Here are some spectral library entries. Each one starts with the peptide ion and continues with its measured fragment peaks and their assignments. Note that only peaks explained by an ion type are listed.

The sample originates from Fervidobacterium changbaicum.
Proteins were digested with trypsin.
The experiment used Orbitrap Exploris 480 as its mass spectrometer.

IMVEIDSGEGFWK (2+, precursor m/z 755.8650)
120.081;49 immonium F,
129.102;19 y1-18,
130.086;12 y1-17,
159.091;10 immonium W,
217.137;100 a2,
245.132;77 b2,
333.192;16 y2,
344.202;9 b3,
360.161;19 int(MVE),
537.282;25 y4,
723.338;10 y6,
810.380;40 y7,
925.408;41 y8,
1038.484;48 y9,
1167.539;37 y10,
1266.596;45 y11,
1397.634;10 y12
Conf.: 99%

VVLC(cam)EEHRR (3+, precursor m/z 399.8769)
133.043;5 immonium C(cam),
158.093;6 y1-17,
171.149;35 a2,
175.119;100 y1,
199.144;7 b2,
234.644;5 y3^2+,
435.189;7 y6-17^2+,
443.703;16 y6^2+,
491.733;6 y7-17^2+,
500.244;50 y7^2+,
549.779;24 y8^2+,
709.337;5 y5-17,
869.374;6 y6-17
Conf.: 99%